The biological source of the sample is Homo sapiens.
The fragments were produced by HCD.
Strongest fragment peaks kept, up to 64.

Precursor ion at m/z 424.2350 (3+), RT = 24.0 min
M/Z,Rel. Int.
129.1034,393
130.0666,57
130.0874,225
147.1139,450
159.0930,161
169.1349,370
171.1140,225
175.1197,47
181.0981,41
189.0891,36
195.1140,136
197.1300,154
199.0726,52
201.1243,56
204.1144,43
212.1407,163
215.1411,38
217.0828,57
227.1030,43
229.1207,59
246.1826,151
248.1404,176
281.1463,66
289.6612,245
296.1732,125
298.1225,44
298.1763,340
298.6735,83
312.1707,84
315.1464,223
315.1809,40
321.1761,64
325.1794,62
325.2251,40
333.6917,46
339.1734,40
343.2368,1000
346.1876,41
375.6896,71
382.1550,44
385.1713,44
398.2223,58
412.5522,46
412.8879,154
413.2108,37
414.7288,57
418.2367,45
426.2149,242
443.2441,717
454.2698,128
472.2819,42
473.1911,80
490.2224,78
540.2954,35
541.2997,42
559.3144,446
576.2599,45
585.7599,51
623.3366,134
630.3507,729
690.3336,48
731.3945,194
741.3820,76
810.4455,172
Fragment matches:
- 147.1139: y1+ +K
- 246.1826: y2+ +V
- 343.2368: y3+ +P
- 472.2819: y4+ +E
- 559.3144: y5+ +S
- 630.3507: y6+ +A
- 731.3945: y7+ +T
- 414.7288: y8++ +P
- 315.1809: b2+ +KW
- 443.2441: b3+ +Q
- 540.2954: b4+ +P
- 321.1761: b5++ +T
- 129.1034: y1-H2O+
- 130.0874: y1-NH3+
- 325.2251: y3-H2O+
- 454.2698: y4-H2O+
- 541.2997: y5-H2O+
- 810.4455: y8-H2O+
- 426.2149: b3-NH3+
- 623.3366: b5-H2O+
- 312.1707: b5-H2O++
- 418.2367: precursor-H2O+++
- 169.1349: PV-CO internal
- 189.0891: SE-CO internal
- 197.1300: PV internal
- 199.0726: SE-H2O internal
- 217.0828: SE internal
- 227.1030: EP internal
- 315.1464: WQ internal
- 385.1713: ASEP internal
- 159.0930: Imm-W
Ranked matches:
1. KWQPTASEPVK | 99%
Formula: C58H91N15O17
Calculated monoisotopic mass: 1269.6717 Da
Precursor error: +9.0 ppm
Intensity explained: 69%
Bond coverage: 9 of 10
Organism: Homo sapiens
Precursor neutral mass: 1269.683 Da